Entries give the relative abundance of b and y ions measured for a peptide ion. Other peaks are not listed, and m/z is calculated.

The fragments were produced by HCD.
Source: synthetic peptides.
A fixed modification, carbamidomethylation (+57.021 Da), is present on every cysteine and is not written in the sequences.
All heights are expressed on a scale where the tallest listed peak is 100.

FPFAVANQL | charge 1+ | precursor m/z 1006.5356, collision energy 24
245.128	6	b(2)
260.160	4	y(2)
374.203	6	y(3)
392.197	5	b(3)
445.241	6	y(4)
463.234	27	b(4)
544.309	23	y(5)
562.302	100	b(5)
615.346	19	y(6)
633.340	82	b(6)
747.382	56	b(7)
762.414	9	y(7)
859.467	10	y(8)
875.441	88	b(8)

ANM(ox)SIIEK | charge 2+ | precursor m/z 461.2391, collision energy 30
147.113	100	y(1)
186.087	57	b(2)
276.155	72	y(2)
333.123	11	b(3)
368.699	5	y(6)++
389.239	79	y(3)
420.155	5	b(4)
425.721	22	y(7)++
502.324	37	y(4)
533.239	3	b(5)
589.356	87	y(5)
736.391	81	y(6)
850.434	15	y(7)

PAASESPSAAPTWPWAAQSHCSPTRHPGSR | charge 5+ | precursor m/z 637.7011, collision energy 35
169.097	50	b(2)
175.119	43	y(1)
237.133	6	y(6)+++
240.134	24	b(3)
327.166	19	b(4)
416.225	10	y(4)
456.209	16	b(5)
497.762	9	y(9)++
543.241	32	b(6)
550.262	22	y(15)+++
553.284	12	y(5)
577.778	17	y(10)++
612.289	21	y(16)+++
644.640	73	y(17)+++
646.307	28	y(11)++
689.823	23	y(12)++
706.666	11	y(18)+++
727.326	17	b(8)
753.853	16	y(13)++
772.700	13	y(20)+++
789.371	48	y(14)++
798.363	23	b(9)
824.890	70	y(15)++
869.400	15	b(10)
917.929	38	y(16)++
966.453	100	b(11)
966.456	100	y(17)++
1110.019	10	y(19)++

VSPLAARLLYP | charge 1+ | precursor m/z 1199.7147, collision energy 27
539.319	7	b(6)
695.420	23	b(7)
808.504	9	b(8)
921.588	13	b(9)
1084.651	100	b(10)

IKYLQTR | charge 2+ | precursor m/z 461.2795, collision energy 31
175.119	3	y(1)
242.186	7	b(2)
276.167	2	y(2)
340.690	1	y(5)++
404.225	6	y(3)
404.737	25	y(6)++
405.250	12	b(3)
517.309	20	y(4)
680.373	100	y(5)
747.440	1	b(6)
808.468	9	y(6)

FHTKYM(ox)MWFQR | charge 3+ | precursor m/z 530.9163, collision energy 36
175.119	36	y(1)
225.627	1	y(3)++
285.135	83	b(2)
303.178	22	y(2)
384.187	2	y(5)++
386.182	6	b(3)
450.246	100	y(3)
603.283	9	y(8)++
636.325	100	y(4)
653.807	7	y(9)++
677.341	1	b(5)
722.337	2	y(10)++
767.366	62	y(5)
824.376	4	b(6)
914.401	9	y(6)
1077.464	16	y(7)

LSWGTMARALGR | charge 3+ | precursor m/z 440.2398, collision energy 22
175.119	1	y(1)
201.123	13	b(2)
232.140	1	y(2)
322.204	1	y(6)++
345.224	1	y(3)
387.203	1	b(3)
387.724	1	y(7)++
416.262	1	y(4)
438.248	4	y(8)++
444.224	1	b(4)
466.758	36	y(9)++
559.798	100	y(10)++
572.800	1	b(11)++
603.314	69	y(11)++

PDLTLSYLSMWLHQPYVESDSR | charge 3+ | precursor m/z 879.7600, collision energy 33
175.119	13	y(1)
213.087	76	b(2)
262.151	43	y(2)
326.171	35	b(3)
427.219	24	b(4)
609.281	6	y(10)++
627.335	9	b(6)
692.321	7	y(6)
867.899	9	y(14)++
924.441	13	y(15)++
952.437	100	y(8)
1005.973	15	y(16)++
1049.489	43	y(17)++
1080.496	26	y(9)
1106.031	25	y(18)++
1156.554	21	y(19)++
1213.096	9	y(20)++
1217.555	31	y(10)
1270.610	12	y(21)++
1330.639	14	y(11)

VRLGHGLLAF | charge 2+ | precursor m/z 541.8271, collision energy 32
166.086	12	y(1)
237.123	11	y(2)
256.177	2	b(2)
282.174	4	b(5)++
310.685	63	b(6)++
350.207	1	y(3)
367.227	100	b(7)++
423.769	52	b(8)++
426.282	1	b(4)
459.288	19	b(9)++
492.293	1	y(9)++
563.341	9	b(5)
620.363	21	b(6)
657.372	1	y(6)
733.447	34	b(7)
846.531	11	b(8)
917.568	5	b(9)

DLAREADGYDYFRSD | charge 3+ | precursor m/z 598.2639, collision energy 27
134.045	18	y(1)
229.118	22	b(2)
300.155	7	b(3)
344.158	10	y(5)++
377.178	15	y(3)
456.257	7	b(4)
524.246	71	y(4)
656.336	22	b(6)
687.310	76	y(5)
771.363	22	b(7)
782.837	38	y(13)++
802.337	100	y(6)
828.385	74	b(8)
991.448	14	b(9)
1106.475	23	b(10)

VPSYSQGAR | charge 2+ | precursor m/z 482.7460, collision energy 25
175.119	1	y(1)
197.128	6	b(2)
246.156	1	y(2)
284.160	2	b(3)
303.178	2	y(3)
341.169	1	y(6)++
384.685	1	y(7)++
431.236	2	y(4)
433.212	100	y(8)++
447.224	1	b(4)
518.268	7	y(5)
534.256	1	b(5)
681.331	6	y(6)
768.363	22	y(7)
790.373	1	b(8)
865.416	10	y(8)

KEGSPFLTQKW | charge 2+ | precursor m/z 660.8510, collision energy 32
205.097	37	y(1)
258.145	13	b(2)
333.192	100	y(2)
402.198	28	b(4)
430.729	5	b(8)++
460.255	5	y(7)++
461.251	17	y(3)
499.251	7	b(5)
558.806	6	b(10)++
562.298	35	y(4)
596.803	4	y(10)++
646.320	51	b(6)
675.382	15	y(5)
759.404	87	b(7)
822.451	8	y(6)
860.451	53	b(8)
919.504	47	y(7)
988.510	74	b(9)
1006.536	12	y(8)
1063.557	33	y(9)
1116.605	14	b(10)
1192.600	20	y(10)

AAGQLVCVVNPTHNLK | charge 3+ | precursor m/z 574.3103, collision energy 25
143.081	32	b(2)
147.113	7	y(1)
200.103	6	b(3)
328.162	8	b(4)
355.203	7	y(6)++
412.225	4	y(7)++
441.246	7	b(5)
461.759	3	y(8)++
511.293	4	y(9)++
511.299	4	y(4)
540.314	5	b(6)
591.308	30	y(10)++
612.346	2	y(5)
640.843	49	y(11)++
697.385	60	y(12)++
700.345	4	b(7)
709.399	18	y(6)
761.414	12	y(13)++
789.925	100	y(14)++
799.413	6	b(8)
823.442	16	y(7)
825.443	14	y(15)++
922.510	7	y(8)
1021.579	4	y(9)
1181.609	4	y(10)

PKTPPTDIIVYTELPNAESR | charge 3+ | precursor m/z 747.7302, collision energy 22
175.119	2	y(1)
226.155	8	b(2)
337.167	20	y(6)++
393.709	7	y(7)++
425.737	3	b(8)++
482.279	13	b(9)++
531.813	19	b(10)++
590.286	9	y(10)++
613.345	16	b(11)++
639.820	3	y(11)++
663.869	10	b(12)++
673.326	100	y(6)
728.390	46	b(13)++
784.932	49	b(14)++
786.410	32	y(7)
850.467	3	b(8)
915.453	25	y(8)
957.994	3	y(17)++
963.551	9	b(9)
990.520	2	b(18)++
1016.501	26	y(9)
1062.619	12	b(10)
1179.564	23	y(10)
1225.683	3	b(11)
1278.632	9	y(11)
1455.773	3	b(13)
1568.857	6	b(14)